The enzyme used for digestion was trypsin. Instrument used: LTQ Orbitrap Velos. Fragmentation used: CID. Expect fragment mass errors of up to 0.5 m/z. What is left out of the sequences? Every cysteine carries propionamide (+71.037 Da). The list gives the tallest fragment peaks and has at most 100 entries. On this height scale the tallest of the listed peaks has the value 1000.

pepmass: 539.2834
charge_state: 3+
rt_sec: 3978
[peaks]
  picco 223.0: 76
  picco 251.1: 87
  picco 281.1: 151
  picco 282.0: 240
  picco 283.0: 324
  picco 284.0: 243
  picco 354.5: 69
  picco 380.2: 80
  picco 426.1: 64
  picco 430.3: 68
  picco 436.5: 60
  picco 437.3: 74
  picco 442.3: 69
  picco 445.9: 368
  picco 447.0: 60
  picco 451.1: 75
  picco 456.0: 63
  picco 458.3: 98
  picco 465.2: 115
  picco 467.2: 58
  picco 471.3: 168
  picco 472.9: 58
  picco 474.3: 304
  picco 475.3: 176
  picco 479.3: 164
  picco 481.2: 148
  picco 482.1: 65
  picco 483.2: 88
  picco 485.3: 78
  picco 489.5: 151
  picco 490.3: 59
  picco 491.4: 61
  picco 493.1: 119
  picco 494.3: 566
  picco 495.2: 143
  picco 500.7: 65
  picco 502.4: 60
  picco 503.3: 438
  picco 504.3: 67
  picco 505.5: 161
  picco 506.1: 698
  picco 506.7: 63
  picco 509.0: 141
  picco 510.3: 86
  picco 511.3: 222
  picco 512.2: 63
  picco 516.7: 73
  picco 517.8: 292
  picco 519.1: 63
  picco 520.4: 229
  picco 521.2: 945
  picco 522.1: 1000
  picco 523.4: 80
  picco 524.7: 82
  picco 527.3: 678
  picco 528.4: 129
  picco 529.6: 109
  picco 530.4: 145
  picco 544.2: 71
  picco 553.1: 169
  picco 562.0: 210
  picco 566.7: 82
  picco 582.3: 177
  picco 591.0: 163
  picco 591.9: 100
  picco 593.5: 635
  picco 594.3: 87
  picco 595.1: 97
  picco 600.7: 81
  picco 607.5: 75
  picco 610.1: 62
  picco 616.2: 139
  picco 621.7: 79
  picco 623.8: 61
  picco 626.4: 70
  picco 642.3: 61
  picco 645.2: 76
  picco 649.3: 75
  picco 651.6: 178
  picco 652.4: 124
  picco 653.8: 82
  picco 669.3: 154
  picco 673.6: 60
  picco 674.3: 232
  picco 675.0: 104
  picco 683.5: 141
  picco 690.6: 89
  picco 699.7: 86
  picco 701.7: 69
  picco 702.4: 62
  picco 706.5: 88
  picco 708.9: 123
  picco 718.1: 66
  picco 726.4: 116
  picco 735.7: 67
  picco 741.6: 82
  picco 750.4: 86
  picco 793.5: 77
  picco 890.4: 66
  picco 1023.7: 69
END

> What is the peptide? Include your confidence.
{"YSFLASGPSLVFEAK": "99%"}

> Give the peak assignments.
y4 = 494.3 | y5 = 593.5 | y6 = 706.5 | y7 = 793.5 | y8 = 890.4 | y8++ = 445.9 | y9++ = 474.3 | y10++ = 517.8 | y12++ = 610.1 | y13++ = 683.5 | b2 = 251.1 | b4 = 511.3 | b5 = 582.3 | b6 = 669.3 | b10 = 1023.7 | b11++ = 562.0 | b3-H2O = 380.2 | b10-H2O++ = 503.3 | y4 isotope = 495.2 | b4 isotope = 512.2 | y5 isotope = 594.3